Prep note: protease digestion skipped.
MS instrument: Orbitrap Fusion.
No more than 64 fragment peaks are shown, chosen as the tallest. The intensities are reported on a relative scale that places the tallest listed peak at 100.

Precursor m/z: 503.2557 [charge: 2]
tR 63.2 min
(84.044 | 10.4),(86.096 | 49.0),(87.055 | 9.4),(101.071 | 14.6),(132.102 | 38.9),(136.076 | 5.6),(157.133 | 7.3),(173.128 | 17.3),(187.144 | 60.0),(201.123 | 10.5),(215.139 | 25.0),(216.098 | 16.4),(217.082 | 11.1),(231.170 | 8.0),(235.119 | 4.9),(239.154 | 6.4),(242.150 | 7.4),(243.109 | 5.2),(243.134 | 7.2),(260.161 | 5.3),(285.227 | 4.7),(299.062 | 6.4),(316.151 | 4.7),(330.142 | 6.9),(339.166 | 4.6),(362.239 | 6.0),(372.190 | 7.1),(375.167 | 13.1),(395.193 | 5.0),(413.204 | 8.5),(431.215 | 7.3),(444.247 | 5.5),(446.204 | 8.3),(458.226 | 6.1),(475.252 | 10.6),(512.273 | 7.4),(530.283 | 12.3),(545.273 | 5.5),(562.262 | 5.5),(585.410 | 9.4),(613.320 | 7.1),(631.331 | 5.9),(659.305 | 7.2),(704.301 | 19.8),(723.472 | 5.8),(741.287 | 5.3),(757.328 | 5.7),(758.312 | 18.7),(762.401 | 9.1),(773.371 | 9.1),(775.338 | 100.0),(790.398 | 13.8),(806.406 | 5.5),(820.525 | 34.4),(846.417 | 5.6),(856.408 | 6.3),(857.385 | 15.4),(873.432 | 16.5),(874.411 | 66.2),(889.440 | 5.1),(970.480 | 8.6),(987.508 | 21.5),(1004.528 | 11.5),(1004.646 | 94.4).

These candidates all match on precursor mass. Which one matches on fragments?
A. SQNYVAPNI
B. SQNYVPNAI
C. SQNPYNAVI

Final answer: C, SQNPYNAVI. Tally of matched b and y ions: 5 for A, 5 for B and 7 for C.

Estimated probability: 99%
Assigned peaks:
132.102 → y1 +I
231.170 → y2 +V
216.098 → b2 +SQ
330.142 → b3 +N
704.301 → b6 +PYN
775.338 → b7 +A
874.411 → b8 +V
757.328 → b7-H2O
758.312 → b7-NH3
857.385 → b8-NH3
375.167 → internal NPY
446.204 → internal PYNA
545.273 → internal PYNAV
84.044 → Imm-Q-NH3
86.096 → Imm-L/I
87.055 → Imm-N
101.071 → Imm-Q
136.076 → Imm-Y
Probable second peptide in the scan: TLSEVTNQL [z=2] - b2 215.139, y2 260.161, b4 431.215, y4 475.252, b5 530.283, b6 631.331, y7 790.398, b8 873.432